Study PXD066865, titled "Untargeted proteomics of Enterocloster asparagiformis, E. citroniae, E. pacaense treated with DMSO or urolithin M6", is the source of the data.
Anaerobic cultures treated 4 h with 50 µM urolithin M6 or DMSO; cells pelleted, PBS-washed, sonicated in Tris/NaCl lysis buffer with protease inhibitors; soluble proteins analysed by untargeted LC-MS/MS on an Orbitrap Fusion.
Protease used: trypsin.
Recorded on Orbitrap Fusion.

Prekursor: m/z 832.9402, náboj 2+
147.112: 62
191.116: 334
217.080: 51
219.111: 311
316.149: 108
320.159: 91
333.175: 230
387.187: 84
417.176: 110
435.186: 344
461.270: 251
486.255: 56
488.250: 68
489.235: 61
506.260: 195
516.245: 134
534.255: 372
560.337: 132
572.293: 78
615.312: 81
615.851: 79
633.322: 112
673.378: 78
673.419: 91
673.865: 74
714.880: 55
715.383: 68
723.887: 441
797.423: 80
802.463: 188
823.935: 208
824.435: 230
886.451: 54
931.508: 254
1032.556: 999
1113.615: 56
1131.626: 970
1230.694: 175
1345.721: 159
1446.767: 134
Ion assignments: y1 (147.11); a2 (191.12); int(TD) (217.08); b2 (219.11); y3-NH3 (316.15); b3 (320.16); y3 (333.18); b4-H2O (417.18); b4 (435.19); y4 (461.27); a5 (506.26); b5-H2O (516.25); b5 (534.26); y5 (560.34); b6-H2O (615.31); y11²⁺ (615.85); b6 (633.32); y6 (673.42); y13-H2O²⁺ (714.88); y13-NH3²⁺ (715.38); y13²⁺ (723.89); y14²⁺ (797.42); y7 (802.46); precursor-H2O²⁺ (823.94); precursor-NH3²⁺ (824.44); y8 (931.51); y9 (1032.56); y10-H2O (1113.62); y10 (1131.63); y11 (1230.69); y12 (1345.72); y13 (1446.77)
Putative peptide: AFTDVVTEELVKGEK (confidence 0.99)
PTMs: none
Formula: C74H121N17O26
Backbone bonds with an ion: 13 of 14
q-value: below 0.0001
From protein: DNA-binding protein HU (hup, C0DBJ4)
Taxon: [Clostridium] asparagiforme
Residues the ladder does not order: G13-E14